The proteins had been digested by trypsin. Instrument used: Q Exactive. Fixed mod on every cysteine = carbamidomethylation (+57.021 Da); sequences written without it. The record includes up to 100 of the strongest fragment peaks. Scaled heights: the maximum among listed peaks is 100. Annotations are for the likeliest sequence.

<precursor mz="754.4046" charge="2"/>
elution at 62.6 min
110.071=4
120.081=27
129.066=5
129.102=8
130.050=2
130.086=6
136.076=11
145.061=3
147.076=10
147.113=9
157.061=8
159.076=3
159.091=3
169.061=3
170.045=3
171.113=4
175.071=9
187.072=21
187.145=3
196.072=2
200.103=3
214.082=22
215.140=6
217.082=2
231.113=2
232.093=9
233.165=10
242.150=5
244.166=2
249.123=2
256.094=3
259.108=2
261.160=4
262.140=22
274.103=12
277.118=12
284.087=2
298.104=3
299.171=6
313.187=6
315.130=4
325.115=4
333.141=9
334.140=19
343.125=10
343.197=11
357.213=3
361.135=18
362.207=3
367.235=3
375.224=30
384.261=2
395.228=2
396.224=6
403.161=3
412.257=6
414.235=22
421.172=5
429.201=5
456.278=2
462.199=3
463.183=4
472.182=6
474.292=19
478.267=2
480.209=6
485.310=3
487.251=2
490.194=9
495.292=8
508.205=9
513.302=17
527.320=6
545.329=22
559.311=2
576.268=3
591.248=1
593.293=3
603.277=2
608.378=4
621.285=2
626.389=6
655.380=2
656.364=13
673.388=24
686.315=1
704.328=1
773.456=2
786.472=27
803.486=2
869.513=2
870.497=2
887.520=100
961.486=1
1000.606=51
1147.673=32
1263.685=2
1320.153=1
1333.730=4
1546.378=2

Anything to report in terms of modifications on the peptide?
Nope.

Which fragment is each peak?
147.113 y1, 262.140 y2, 375.224 y3, 474.292 y4, 545.329 y5, 673.388 y6, 786.472 y7, 887.520 y8, 1000.606 y9, 1147.673 y10, 1333.730 y12, 175.071 b2, 232.093 b3, 361.135 b4, 508.205 b5, 621.285 b6, 129.102 y1-H2O, 130.086 y1-NH3, 357.213 y3-H2O, 456.278 y4-H2O, 527.320 y5-H2O, 655.380 y6-H2O, 656.364 y6-NH3, 869.513 y8-H2O, 870.497 y8-NH3, 157.061 b2-H2O, 214.082 b3-H2O, 343.125 b4-H2O, 490.194 b5-H2O, 603.277 b6-H2O, 704.328 b7-H2O, 147.076 a2, 333.141 a4, 480.209 a5, 593.293 a6, 145.061 internal SG, 159.076 internal GE-CO, 169.061 internal GE-H2O, 171.113 internal AV, 187.072 internal GE, 187.145 internal IT-CO, 200.103 internal QA, 215.140 internal IT, 233.165 internal FI-CO, 242.150 internal LQ, 249.123 internal EF-CO, 256.094 internal SGE-H2O, 259.108 internal EF-H2O, 261.160 internal FI, 274.103 internal SGE, 277.118 internal EF, 299.171 internal QAV, 313.187 internal LQA, 334.140 internal GEF, 343.197 internal TLQ, 362.207 internal FIT, 412.257 internal LQAV, 414.235 internal TLQA, 421.172 internal SGEF, 120.081 imm F

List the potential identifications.
SSGEFITLQAVIDK (high)

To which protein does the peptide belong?
Cysteine--tRNA ligase (cysS, A0A0B7GS82, Treponema phagedenis), residues 283 to 296.

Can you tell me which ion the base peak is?
The peak at m/z 887.520 is y8: the last 8 residues (TLQAVIDK), charge 1+.

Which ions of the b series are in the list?
b2, b3, b4, b5 and b6.